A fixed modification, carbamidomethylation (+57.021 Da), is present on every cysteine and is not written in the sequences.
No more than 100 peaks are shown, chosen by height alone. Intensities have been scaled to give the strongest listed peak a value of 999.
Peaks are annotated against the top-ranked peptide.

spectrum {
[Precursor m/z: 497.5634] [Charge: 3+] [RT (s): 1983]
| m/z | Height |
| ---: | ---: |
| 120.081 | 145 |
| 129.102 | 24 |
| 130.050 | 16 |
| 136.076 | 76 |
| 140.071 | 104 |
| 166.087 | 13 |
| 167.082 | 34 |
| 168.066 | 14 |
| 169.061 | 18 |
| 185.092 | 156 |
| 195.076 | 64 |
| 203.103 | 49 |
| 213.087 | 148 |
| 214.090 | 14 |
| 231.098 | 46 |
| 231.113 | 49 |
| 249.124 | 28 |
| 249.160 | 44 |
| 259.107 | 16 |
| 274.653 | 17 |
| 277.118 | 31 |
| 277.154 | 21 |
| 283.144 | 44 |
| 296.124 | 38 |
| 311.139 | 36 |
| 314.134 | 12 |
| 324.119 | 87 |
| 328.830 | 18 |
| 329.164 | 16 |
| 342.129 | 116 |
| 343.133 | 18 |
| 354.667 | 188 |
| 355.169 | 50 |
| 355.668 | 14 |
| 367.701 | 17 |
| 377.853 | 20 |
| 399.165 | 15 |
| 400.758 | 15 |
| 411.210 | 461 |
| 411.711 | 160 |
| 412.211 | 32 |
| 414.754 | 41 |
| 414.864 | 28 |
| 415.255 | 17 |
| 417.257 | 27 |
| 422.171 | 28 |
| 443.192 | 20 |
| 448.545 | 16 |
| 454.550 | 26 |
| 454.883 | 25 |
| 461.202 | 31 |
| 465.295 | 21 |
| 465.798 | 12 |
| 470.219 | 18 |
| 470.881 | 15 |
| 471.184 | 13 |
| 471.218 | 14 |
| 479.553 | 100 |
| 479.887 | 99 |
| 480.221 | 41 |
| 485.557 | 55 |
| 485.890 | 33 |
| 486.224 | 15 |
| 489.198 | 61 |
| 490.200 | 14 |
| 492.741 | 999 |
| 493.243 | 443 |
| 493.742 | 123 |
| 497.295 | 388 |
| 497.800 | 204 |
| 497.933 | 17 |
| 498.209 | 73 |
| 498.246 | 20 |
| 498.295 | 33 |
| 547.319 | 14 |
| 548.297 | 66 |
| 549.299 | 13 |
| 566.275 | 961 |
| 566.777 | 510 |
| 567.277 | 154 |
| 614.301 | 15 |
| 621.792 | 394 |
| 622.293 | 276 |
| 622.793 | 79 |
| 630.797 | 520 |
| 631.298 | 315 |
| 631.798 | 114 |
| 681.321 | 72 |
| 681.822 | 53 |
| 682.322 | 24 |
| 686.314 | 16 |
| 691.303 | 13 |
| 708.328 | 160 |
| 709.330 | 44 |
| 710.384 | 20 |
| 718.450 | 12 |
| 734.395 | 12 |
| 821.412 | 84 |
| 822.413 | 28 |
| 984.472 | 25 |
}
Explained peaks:
417.257: y3 +NRK
548.297: y4 +M
274.653: y4^2
708.328: y5 +C
354.667: y5^2
821.412: y6 +L
411.210: y6^2
984.472: y7 +Y
492.741: y7^2
566.275: y8^2 +F
377.853: y8^3
630.797: y9^2 +E
681.321: y10^2 +T
454.550: y10^3
231.098: b2 +ET
129.102: y1-H2O
691.303: y5-NH3
621.792: y9-H2O^2
213.087: b2-H2O
342.129: b3-H2O
489.198: b4-H2O
203.103: a2
249.124: internal EF-CO
249.160: internal YL-CO
259.107: internal EF-H2O
277.118: internal EF
277.154: internal YL
283.144: internal FY-CO
311.139: internal FY
120.081: immonium F
136.076: immonium Y
214.090: b2-H2O+i
343.133: b3-H2O+i
355.169: y5^2+i
355.668: y5^2+2i
411.711: y6^2+i
412.211: y6^2+2i
454.883: y10^3+i
490.200: b4-H2O+i
493.243: y7^2+i
493.742: y7^2+2i
549.299: y4+i
566.777: y8^2+i
567.277: y8^2+2i
622.293: y9-H2O^2+i
622.793: y9-H2O^2+2i
631.298: y9^2+i
631.798: y9^2+2i
681.822: y10^2+i
682.322: y10^2+2i
709.330: y5+i
822.413: y6+i
Leading candidate: ETEFYLCMNRK
Estimated confidence: 99%
PTMs: only the fixed ones
Chemical formula: C64H99N17O20S2
Calculated mass: 1489.6694 Da
Precursor mass error: -0.7 ppm
Observed mass: 1489.668 Da
Residues whose order the peaks leave open: N9-K11

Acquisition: Recorded for this sample: run type: standard. For these spectra the fragmentation method was HCD. The peptides are synthetic standards.